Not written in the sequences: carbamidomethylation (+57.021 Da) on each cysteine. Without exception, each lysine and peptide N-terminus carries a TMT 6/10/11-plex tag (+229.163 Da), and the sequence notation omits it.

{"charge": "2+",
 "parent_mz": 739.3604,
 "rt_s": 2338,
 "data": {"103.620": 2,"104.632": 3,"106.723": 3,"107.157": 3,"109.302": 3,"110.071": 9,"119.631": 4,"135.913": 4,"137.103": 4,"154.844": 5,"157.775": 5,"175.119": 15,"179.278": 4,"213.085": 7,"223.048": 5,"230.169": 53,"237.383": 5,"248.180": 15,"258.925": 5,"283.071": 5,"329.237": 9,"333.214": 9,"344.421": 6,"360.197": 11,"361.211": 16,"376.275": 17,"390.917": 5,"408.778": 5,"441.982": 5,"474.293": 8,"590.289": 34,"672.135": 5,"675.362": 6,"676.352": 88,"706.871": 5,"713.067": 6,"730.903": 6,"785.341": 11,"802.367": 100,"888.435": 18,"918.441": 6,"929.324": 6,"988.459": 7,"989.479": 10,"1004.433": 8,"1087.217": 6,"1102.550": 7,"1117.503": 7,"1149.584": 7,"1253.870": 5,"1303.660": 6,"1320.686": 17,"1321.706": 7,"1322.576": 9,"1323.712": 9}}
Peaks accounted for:
- y1, 175.119
- y3, 360.197
- y5, 590.289
- y7, 802.367
- y9, 1004.433
- y10, 1117.503
- b1, 361.211
- b2, 474.293
- b4, 676.352
- b6, 888.435
- b7, 989.479
- y7-NH3, 785.341
- a1, 333.214
- DP internal, 213.085
- tag ion, 230.169
Top candidate: MLSDPDTEANR
Assignment confidence: very strong
Modified residues: only the fixed ones
Molecular formula: C57[13C]4H101N16[15N]O23S
Calculated mass: 1476.7081 Da
Matched intensity: 61%
Backbone bonds with an ion: 7 of 10
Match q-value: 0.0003
Taxon: Felis catus
Order not fixed by the main ion series: S3-D4, P5-D6, A9-N10

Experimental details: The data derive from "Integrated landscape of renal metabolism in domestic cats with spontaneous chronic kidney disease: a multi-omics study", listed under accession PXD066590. Sample organism: Felis catus. Experimental condition: material: kidney cortex. Enzymatic digestion was performed using trypsin. The measurements were made on Orbitrap Fusion Lumos.